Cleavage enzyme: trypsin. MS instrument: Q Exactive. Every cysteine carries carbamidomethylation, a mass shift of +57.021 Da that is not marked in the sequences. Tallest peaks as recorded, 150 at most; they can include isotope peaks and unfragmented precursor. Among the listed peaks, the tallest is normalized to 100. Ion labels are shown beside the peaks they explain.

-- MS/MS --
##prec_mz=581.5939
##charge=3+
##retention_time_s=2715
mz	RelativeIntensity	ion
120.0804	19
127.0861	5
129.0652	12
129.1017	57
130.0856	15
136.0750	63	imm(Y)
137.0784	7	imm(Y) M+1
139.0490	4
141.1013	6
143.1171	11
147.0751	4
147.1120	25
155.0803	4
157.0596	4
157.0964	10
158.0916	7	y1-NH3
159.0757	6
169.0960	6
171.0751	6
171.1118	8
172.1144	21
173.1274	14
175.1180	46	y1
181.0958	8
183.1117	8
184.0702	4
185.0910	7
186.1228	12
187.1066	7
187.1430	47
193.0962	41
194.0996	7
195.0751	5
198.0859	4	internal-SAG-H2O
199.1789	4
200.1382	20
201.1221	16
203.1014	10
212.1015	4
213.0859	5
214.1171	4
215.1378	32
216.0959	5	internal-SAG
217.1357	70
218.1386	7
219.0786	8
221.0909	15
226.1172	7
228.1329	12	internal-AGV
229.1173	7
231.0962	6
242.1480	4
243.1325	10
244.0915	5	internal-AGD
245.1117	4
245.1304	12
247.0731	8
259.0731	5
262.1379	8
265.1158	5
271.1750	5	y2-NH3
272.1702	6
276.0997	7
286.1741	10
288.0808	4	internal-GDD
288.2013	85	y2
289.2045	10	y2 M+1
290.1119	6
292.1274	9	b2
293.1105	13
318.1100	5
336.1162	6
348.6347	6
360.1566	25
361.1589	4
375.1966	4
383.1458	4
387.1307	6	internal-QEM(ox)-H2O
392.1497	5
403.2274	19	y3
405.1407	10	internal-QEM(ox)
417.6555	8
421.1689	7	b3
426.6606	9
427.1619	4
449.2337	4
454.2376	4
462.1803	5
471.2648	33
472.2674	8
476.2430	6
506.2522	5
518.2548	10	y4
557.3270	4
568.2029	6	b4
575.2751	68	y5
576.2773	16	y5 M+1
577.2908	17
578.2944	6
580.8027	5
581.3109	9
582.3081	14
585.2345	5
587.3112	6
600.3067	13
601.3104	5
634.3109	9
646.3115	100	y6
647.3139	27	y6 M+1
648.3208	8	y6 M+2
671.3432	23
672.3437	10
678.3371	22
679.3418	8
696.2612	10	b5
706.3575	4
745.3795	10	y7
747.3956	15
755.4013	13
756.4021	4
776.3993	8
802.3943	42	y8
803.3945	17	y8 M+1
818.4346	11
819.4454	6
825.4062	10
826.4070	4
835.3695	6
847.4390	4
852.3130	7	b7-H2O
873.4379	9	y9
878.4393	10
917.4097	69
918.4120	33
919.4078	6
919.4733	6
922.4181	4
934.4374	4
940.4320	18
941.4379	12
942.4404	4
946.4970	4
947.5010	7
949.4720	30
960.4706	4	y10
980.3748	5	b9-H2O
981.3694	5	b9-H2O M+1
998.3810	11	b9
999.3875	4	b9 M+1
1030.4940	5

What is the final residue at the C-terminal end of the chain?
Arginine (R).

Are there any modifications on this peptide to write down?
Yes, oxidation on M4.

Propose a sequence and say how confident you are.
  YQEM(ox)QSSAGVAGDDLR: 99%
Probable co-eluting peptide: TLAMLQNSSAK, charge 2, m/z 582.31; its peaks: y1 147.1120, b2 215.1378, b3 286.1741, y5 506.2522, y6 634.3109, y7 747.3956, y8 878.4393, y9 949.4720